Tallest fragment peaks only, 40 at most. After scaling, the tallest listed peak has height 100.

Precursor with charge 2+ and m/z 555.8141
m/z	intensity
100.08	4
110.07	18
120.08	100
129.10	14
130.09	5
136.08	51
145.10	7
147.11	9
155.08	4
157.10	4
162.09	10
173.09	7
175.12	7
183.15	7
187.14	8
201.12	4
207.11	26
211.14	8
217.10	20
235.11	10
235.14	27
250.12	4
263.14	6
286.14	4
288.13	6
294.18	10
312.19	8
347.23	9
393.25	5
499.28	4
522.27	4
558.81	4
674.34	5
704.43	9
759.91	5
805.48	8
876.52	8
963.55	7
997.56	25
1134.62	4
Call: FSATFPLTVK
Certainty: confident
Calculated mass: 1109.6121 Da; Error: +1.4 ppm; Intensity explained: 59%; Backbone bonds with an ion: 6 of 9; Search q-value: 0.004; Protein: ATP-dependent RNA helicase me31b (me31B, P23128); Location: 237-246
Matched peaks: imm F = 120.08; y1-18 = 129.10; y1-17 = 130.09; internal AT-28 = 145.10; y1 = 147.11; internal AT-18 = 155.08; internal AT = 173.09; internal PL-28 = 183.15; internal TV = 201.12; a2 = 207.11; internal PL = 211.14; b2-18 = 217.10; b2 = 235.11; b3-18 = 288.13; internal PLT-18 = 294.18; internal PLT = 312.19; y3 = 347.23; y6 = 704.43; y7 = 805.48; y8 = 876.52; y9 = 963.55

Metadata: Taxonomy: Drosophila melanogaster. Recorded for this sample: strain: w1118; material: ovary; genotype: wild type (control); time: 3-5 days old; treatment: Nxf3 immunoprecipitation; extract: anti-Nxf3 immunoprecipitate, on-bead trypsin digest. The sample was digested using trypsin. Precursors were fragmented using HCD; instrument: Q Exactive HF.